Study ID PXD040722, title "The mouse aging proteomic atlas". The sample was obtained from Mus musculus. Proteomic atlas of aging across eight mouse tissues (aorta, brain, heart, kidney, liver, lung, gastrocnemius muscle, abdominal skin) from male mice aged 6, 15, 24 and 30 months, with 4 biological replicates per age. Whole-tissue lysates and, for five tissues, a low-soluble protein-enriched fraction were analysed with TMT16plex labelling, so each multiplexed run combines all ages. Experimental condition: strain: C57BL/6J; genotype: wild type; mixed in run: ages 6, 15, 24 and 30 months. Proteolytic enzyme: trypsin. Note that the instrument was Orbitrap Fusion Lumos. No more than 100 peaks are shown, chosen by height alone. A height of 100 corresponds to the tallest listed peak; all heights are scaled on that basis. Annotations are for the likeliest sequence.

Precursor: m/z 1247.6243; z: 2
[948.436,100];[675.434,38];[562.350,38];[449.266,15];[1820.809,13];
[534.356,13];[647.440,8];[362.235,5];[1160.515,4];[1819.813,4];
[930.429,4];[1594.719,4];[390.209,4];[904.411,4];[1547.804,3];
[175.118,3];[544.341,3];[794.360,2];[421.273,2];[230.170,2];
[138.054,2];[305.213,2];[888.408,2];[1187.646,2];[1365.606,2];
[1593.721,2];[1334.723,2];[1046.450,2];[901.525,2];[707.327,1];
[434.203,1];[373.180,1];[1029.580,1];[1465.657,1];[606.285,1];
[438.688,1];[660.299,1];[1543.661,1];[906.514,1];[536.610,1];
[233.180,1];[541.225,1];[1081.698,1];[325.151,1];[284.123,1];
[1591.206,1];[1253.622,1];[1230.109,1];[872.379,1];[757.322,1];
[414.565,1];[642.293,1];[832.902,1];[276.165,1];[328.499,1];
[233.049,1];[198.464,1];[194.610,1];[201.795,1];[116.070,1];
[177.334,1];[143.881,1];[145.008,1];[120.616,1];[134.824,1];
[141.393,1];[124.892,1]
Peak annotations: y1 +R = 175.118; y2 +T = 276.165; y3 +N = 390.209; y5 +SE = 606.285; y6 +T = 707.327; y7 +S = 794.360; y9 +PG = 948.436; y11 +PD = 1160.515; y14 +TGF = 1465.657; y16 +GA = 1593.721; y18 +PE = 1819.813; b1 +[TMTpro]-G = 362.235; b2 +S = 449.266; b3 +L = 562.350; b4 +I = 675.434; b6 +PE = 901.525; b8 +GA = 1029.580; b10 +TG = 1187.646; b11 +F = 1334.723; y3-17 = 373.180; y9-18 = 930.429; y10-17 = 1046.450; b3-18 = 544.341; a2 = 421.273; a3 = 534.356; a4 = 647.440; internal PEG = 284.123; whole tag = 305.213
Possible identities: {"[TMTpro]-GSLIPEGATGFPDPGSTSENTR": 0.99}
Modified residues: a TMTpro tag on the N-terminus | Monoisotopic mass: 2493.2308 Da | Precursor error: +1.3 ppm | Intensity explained: 81% | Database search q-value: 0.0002 | Protein match: Dedicator of cytokinesis protein 11 (Dock11, A2AF47) | Organism: Mus musculus | Precursor neutral mass: 2493.234 Da